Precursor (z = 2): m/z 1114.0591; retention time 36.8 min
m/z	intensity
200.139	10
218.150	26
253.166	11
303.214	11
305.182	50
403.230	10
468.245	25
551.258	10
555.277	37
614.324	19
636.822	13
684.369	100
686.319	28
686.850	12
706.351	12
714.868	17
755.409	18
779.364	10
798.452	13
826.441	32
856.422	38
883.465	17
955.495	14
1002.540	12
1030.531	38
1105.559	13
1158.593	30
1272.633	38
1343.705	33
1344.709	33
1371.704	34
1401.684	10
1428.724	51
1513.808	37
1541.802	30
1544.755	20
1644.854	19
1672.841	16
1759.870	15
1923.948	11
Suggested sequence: LREGLDAAGFQNVGIMSYSAK 99%
Modified residues: none
Chemical formula: C97H155N27O31S
Calculated mass: 2226.1103 Da
Precursor error: -3.0 ppm
Cleavages seen: 14 of 20
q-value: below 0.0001
Organism: Flavobacterium johnsoniae
Observed mass: 2226.104 Da
Order not fixed by the main ion series: L1-D6, A20-K21
Peaks accounted for: 200.139 (y(2)-H2O), 218.150 (y(2)), 253.166 (b(2)-NH3), 305.182 (y(3)), 468.245 (y(4)), 555.277 (y(5)), 636.822 (b(12)++), 684.369 (b(6)), 686.319 (y(6)), 706.351 (b(14)-NH3++), 714.868 (b(14)++), 755.409 (b(7)), 798.452 (a(8)), 826.441 (b(8)), 856.422 (y(8)), 883.465 (b(9)), 955.495 (y(9)), 1002.540 (a(10)), 1030.531 (b(10)), 1105.559 (precursor-NH3++), 1158.593 (b(11)), 1272.633 (b(12)), 1343.705 (a(13)), 1344.709 (a(13) isotope), 1371.704 (b(13)), 1401.684 (y(13)), 1428.724 (b(14)), 1513.808 (a(15)), 1541.802 (b(15)), 1644.854 (a(16)), 1672.841 (b(16)), 1759.870 (b(17))

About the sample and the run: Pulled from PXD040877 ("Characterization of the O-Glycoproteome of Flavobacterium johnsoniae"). The sample was sourced from Flavobacterium johnsoniae UW101. Experimental condition: strain: UW101; extract: SDS-PAGE gel bands, trypsin digest. Digestion of the proteins employed trypsin. Which instrument? Orbitrap Fusion Lumos.